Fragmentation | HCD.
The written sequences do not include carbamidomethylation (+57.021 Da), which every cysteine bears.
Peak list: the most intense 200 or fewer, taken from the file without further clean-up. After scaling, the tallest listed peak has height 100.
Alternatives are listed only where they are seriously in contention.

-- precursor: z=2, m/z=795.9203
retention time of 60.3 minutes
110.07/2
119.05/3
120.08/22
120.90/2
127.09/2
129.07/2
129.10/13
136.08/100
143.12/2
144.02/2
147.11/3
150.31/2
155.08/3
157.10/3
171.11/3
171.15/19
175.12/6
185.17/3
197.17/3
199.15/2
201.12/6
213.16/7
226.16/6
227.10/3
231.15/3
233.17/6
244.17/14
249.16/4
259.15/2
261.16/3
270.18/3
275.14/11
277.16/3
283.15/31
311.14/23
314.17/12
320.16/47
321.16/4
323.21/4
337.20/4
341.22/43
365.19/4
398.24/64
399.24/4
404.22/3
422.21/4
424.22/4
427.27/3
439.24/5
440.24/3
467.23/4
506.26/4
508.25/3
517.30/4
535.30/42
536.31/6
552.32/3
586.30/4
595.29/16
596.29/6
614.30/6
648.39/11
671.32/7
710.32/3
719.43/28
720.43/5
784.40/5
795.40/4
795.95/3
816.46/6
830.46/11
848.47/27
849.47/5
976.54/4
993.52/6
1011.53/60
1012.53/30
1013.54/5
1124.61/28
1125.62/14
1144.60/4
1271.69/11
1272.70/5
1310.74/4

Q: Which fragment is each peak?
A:
| m/z | ion |
|---|---|
| 147.11 | y1 +K |
| 244.17 | y2 +P |
| 341.22 | y3 +P |
| 398.24 | y4 +G |
| 535.30 | y5 +H |
| 648.39 | y6 +L |
| 719.43 | y7 +A |
| 848.47 | y8 +E |
| 1011.53 | y9 +Y |
| 506.26 | y9²⁺ |
| 1124.61 | y10 +L |
| 1271.69 | y11 +F |
| 157.10 | b2 +GV |
| 320.16 | b3 +Y |
| 467.23 | b4 +F |
| 226.16 | y2-H2O |
| 323.21 | y3-H2O |
| 830.46 | y8-H2O |
| 993.52 | y9-H2O |
| 129.10 | a2 |
| 439.24 | a4 |
| 127.09 | internal-GP-CO |
| 155.08 | internal-GP |
| 233.17 | internal-FL-CO |
| 249.16 | internal-LY-CO |
| 261.16 | internal-FL |
| 277.16 | internal-LY |
| 283.15 | internal-YF-CO |
| 311.14 | internal-YF |
| 314.17 | internal-EAL |
| 110.07 | Imm-H |
| 120.08 | Imm-F |
| 136.08 | Imm-Y |
| 321.16 | b3 M+1 |
| 399.24 | y4 M+1 |
| 440.24 | a4 M+1 |
| 536.31 | y5 M+1 |
| 849.47 | y8 M+1 |
| 1012.53 | y9 M+1 |
| 1013.54 | y9 M+2 |
| 1125.62 | y10 M+1 |
| 1272.70 | y11 M+1 |

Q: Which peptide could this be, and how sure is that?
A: GVYFLYEALHGPPK, 99%

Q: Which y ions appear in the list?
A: y1, y2, y3, y4, y5, y6, y7, y8, y9, y10 and y11.